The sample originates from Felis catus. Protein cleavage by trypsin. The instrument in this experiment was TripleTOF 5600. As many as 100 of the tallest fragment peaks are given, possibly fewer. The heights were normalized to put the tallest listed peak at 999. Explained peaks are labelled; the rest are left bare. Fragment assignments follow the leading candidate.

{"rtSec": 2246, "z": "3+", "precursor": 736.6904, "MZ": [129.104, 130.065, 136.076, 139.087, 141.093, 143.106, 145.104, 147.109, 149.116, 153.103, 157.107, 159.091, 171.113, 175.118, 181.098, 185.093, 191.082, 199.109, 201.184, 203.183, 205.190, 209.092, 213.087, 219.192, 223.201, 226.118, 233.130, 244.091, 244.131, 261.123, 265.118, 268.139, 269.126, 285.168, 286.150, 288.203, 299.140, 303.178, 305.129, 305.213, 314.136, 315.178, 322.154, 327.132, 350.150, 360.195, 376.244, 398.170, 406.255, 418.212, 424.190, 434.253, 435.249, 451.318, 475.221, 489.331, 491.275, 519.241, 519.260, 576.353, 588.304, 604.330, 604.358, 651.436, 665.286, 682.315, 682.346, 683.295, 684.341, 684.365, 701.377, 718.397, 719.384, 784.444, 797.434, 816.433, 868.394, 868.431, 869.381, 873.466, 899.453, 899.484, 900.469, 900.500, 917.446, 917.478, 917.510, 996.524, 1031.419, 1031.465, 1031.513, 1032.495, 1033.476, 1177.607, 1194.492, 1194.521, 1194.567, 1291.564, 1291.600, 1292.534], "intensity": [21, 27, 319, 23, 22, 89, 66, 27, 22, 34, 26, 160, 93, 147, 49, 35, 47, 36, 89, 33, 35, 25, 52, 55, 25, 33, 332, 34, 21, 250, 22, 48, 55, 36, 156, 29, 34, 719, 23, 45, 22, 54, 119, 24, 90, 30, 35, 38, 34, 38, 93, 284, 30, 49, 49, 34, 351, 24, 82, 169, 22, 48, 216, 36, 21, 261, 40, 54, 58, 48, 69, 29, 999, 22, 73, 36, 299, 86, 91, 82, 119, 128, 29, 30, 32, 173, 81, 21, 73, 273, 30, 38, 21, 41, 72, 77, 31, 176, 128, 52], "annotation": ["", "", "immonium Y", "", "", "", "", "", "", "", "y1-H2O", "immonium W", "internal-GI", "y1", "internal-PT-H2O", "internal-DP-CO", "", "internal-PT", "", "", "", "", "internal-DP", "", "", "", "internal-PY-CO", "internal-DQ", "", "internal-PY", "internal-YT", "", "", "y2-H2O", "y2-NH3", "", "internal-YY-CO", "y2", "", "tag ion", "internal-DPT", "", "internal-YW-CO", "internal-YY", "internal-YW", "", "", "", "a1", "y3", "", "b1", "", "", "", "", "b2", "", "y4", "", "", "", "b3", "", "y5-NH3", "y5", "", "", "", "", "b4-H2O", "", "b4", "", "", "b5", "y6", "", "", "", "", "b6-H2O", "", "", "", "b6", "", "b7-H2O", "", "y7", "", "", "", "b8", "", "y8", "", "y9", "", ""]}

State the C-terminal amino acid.
Arginine, R.

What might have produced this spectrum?
(itraq8)-EGIDPTPYYWYTDQR (high)

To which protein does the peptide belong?
Asparagine--tRNA ligase, cytoplasmic (NARS1, A0ABI7YM19), residues 530 to 544.

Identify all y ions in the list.
y1, y2, y3, y4, y5, y6, y7, y8 and y9.

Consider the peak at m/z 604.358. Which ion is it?
m/z 604.358, ion b3, the first 3 residues (EGI), charge 1+.